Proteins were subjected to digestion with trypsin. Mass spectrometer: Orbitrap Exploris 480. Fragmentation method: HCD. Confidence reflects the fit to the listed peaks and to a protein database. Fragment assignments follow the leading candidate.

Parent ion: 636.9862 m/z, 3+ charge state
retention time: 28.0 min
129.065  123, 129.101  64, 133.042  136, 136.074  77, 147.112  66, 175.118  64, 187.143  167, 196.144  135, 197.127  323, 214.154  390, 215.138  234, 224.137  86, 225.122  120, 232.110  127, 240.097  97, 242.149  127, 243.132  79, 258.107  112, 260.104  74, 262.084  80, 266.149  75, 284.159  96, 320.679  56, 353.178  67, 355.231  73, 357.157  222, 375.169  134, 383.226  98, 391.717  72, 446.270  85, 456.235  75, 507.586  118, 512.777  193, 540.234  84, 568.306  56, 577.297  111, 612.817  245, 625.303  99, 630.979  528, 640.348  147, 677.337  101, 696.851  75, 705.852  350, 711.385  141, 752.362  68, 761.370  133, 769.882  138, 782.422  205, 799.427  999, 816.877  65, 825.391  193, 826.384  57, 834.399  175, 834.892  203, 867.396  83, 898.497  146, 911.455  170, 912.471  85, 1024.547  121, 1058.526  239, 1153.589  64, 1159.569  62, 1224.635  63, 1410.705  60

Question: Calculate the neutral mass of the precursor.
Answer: 1907.937 Da, found by subtracting 1.00728 from the m/z and multiplying the difference by 3.

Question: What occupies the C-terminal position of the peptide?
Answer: Arginine (R).

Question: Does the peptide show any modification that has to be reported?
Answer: Yes. On the peptide: carbamidomethylation on H13.

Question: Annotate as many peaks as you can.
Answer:
175.118	y1
214.154	a2
215.138	internal IE-CO
224.137	b2-H2O
225.122	b2-NH3
240.097	internal EQ-H2O
242.149	b2
243.132	internal IE
258.107	internal EQ
320.679	y5^2
353.178	b3-H2O
391.717	y7^2
446.270	y4
456.235	y8^2
512.777	y9^2
577.297	y10^2
612.817	y11^2
630.979	prec-H2O^3
640.348	y5
677.337	y12^2
705.852	y13^2
711.385	y6
761.370	y14-NH3^2
769.882	y14^2
782.422	y7
825.391	y15-H2O^2
834.399	y15^2
1024.547	y9
1153.589	y10
1224.635	y11

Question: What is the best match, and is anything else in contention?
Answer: QIEQGEAELEAAH(cam)TVAR - 0.90

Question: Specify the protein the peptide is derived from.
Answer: Vitellogenin-6 (vit-6, P18948), residues 360 to 376.

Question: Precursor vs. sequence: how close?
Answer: The theoretical m/z is 636.9852, which gives an error of +1.6 ppm.